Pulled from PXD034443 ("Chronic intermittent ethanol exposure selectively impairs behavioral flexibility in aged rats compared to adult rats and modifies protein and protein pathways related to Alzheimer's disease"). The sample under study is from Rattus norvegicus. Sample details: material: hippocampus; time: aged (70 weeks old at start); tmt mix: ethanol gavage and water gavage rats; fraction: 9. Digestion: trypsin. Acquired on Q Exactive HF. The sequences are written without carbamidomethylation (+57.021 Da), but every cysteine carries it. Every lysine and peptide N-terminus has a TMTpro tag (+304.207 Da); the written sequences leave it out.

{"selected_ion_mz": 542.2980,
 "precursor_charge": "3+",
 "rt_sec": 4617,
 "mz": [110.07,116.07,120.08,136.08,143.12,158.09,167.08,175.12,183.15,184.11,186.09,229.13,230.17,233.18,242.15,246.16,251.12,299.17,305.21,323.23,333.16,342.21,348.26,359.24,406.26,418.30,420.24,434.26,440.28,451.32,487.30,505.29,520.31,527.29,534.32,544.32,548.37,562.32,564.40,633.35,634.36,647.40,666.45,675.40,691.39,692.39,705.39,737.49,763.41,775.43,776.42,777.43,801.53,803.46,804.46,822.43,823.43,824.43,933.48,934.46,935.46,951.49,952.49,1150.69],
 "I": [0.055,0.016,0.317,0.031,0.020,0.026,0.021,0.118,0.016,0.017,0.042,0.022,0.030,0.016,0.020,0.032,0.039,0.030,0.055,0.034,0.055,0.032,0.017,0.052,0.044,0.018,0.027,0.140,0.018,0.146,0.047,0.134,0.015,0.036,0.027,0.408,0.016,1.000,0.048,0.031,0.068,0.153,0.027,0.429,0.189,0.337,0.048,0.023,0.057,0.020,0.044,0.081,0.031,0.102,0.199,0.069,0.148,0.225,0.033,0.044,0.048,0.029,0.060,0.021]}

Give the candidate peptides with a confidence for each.
EAGLQMFGQLAR (0.99)

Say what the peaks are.
175.12 is y1; 246.16 is y2; 359.24 is y3; 487.30 is y4; 544.32 is y5; 691.39 is y6; 822.43 is y7; 434.26 is b1; 505.29 is b2; 562.32 is b3; 675.40 is b4; 803.46 is b5; 158.09 is y1-NH3; 229.13 is y2-NH3; 342.21 is y3-NH3; 527.29 is y5-NH3; 406.26 is a1; 534.32 is a3; 647.40 is a4; 186.09 is internal GQ; 242.15 is internal LQ; 299.17 is internal GLQ; 333.16 is internal FGQ; 120.08 is F immonium; 305.21 is cleaved tag

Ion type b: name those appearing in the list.
b1, b2, b3, b4 and b5.

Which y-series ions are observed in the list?
y1, y2, y3, y4, y5, y6 and y7.

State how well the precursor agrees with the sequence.
Error in ppm: -0.4 (calculated m/z 542.2982).